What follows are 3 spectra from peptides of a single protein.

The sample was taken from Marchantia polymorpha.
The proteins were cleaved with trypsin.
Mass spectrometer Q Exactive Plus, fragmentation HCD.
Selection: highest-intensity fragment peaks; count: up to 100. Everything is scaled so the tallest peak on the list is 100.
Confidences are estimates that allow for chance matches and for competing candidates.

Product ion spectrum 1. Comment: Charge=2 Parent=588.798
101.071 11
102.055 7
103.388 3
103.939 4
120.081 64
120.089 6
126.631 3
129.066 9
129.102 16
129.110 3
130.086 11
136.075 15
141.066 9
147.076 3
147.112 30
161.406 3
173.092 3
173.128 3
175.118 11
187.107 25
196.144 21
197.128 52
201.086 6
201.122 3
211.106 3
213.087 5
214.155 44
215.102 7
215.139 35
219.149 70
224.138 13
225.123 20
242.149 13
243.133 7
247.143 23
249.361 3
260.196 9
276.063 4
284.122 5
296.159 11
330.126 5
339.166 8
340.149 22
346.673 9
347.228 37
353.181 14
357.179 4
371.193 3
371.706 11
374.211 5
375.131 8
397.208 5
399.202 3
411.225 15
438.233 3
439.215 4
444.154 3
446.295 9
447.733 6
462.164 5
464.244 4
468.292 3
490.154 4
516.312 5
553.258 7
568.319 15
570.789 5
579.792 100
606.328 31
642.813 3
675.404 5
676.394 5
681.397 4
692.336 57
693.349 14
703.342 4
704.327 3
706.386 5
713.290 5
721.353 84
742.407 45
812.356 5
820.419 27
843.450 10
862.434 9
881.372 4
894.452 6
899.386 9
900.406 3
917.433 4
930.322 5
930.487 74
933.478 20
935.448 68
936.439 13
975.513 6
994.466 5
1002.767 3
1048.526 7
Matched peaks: [(147.112, "y1 +K"), (260.196, "y2 +L"), (347.228, "y3 +S"), (446.295, "y4 +V"), (606.328, "y5 +C[+57.0215]"), (721.353, "y6 +D"), (820.419, "y7 +V"), (935.448, "y8 +D"), (1048.526, "y9 +L"), (242.149, "b2 +QL"), (357.179, "b3 +D"), (129.102, "y1-H2O"), (130.086, "y1-NH3"), (703.342, "y6-H2O"), (704.327, "y6-NH3"), (917.433, "y8-H2O"), (224.138, "b2-H2O"), (225.123, "b2-NH3"), (339.166, "b3-H2O"), (340.149, "b3-NH3"), (438.233, "b4-H2O"), (439.215, "b4-NH3"), (553.258, "b5-H2O"), (713.290, "b6-H2O"), (812.356, "b7-H2O"), (899.386, "b8-H2O"), (101.071, "a1"), (214.155, "a2"), (579.792, "prec-H2O++"), (173.128, "internal SL-CO"), (187.107, "internal VS"), (201.122, "internal SL"), (215.102, "internal DV"), (276.063, "internal DC[+57.0215]"), (330.126, "internal DVD"), (375.131, "internal VDC[+57.0215]"), (462.164, "internal DC[+57.0215]VS")]
Rank 1: QLDVDC[+57.0215]VSLK, very high

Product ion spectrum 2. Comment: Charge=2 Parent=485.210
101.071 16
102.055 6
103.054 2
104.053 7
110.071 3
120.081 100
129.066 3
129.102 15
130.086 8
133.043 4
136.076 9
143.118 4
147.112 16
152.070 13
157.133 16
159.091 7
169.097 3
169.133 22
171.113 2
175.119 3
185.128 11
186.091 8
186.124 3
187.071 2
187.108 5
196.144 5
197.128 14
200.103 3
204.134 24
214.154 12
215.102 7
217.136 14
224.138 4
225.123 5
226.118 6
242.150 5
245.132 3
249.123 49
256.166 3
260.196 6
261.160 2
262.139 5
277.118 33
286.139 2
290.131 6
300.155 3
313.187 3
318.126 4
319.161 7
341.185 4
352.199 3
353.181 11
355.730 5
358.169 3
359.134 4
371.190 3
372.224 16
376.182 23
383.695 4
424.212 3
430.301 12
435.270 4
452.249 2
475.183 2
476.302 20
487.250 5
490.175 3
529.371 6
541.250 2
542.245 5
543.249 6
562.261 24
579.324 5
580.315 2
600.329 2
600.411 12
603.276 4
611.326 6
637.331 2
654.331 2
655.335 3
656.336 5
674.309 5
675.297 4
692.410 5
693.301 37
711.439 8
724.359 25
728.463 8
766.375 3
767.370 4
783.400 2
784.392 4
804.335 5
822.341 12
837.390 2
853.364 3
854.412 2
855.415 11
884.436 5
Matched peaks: [(147.112, "y1 +K"), (204.134, "y2 +G"), (319.161, "y3 +D"), (376.182, "y4 +G"), (562.261, "y5 +W"), (693.301, "y6 +M"), (822.341, "y7 +E"), (277.118, "b2 +FE"), (129.102, "y1-H2O"), (130.086, "y1-NH3"), (186.124, "y2-H2O"), (187.108, "y2-NH3"), (358.169, "y4-H2O"), (675.297, "y6-H2O"), (804.335, "y7-H2O"), (249.123, "a2"), (290.131, "internal MW-CO"), (318.126, "internal MW"), (359.134, "internal WGD"), (490.175, "internal MWGD"), (102.055, "imm. E"), (104.053, "imm. M"), (120.081, "imm. F"), (159.091, "imm. W")]
Rank 1: FEMWGDGK, very high

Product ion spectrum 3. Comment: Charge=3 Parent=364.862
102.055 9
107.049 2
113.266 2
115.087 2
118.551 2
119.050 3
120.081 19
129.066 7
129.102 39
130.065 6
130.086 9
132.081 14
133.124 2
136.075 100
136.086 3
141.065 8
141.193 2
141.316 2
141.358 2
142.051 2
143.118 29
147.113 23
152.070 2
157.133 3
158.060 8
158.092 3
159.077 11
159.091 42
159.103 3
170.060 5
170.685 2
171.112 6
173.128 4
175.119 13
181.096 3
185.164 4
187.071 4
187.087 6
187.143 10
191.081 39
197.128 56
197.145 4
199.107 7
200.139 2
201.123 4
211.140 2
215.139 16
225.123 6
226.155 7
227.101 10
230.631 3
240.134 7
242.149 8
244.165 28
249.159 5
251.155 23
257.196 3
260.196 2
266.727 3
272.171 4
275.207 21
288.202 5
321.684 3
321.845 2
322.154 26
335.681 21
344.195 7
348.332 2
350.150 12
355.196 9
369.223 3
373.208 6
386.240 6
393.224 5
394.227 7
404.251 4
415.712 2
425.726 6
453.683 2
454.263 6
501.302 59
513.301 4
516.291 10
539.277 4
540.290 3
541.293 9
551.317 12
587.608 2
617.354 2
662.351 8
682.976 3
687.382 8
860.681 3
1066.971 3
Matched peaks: [(147.113, "y1 +K"), (275.207, "y2 +K"), (404.251, "y3 +E"), (501.302, "y4 +P"), (251.155, "y4++"), (687.382, "y5 +W"), (344.195, "y5++"), (425.726, "y6++ +Y"), (321.845, "y7+++ +L"), (129.102, "y1-H2O"), (130.086, "y1-NH3"), (257.196, "y2-H2O"), (386.240, "y3-H2O"), (242.149, "y4-H2O++"), (335.681, "y5-NH3++"), (225.123, "b2-H2O"), (102.055, "a1"), (215.139, "a2"), (355.196, "internal PEK"), (136.075, "imm. Y"), (159.091, "imm. W")]
Rank 1: ELYWPEKK, very high

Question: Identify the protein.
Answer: NAD-dependent epimerase/dehydratase domain-containing protein (AXG93_464s1100, A0A176WQI7).

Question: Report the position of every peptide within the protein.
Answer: ELYWPEKK (22-29), QLDVDCVSLK (154-163), FEMWGDGK (235-242).

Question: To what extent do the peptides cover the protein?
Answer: The peptides include 26 of the 379 residues of the protein (7%).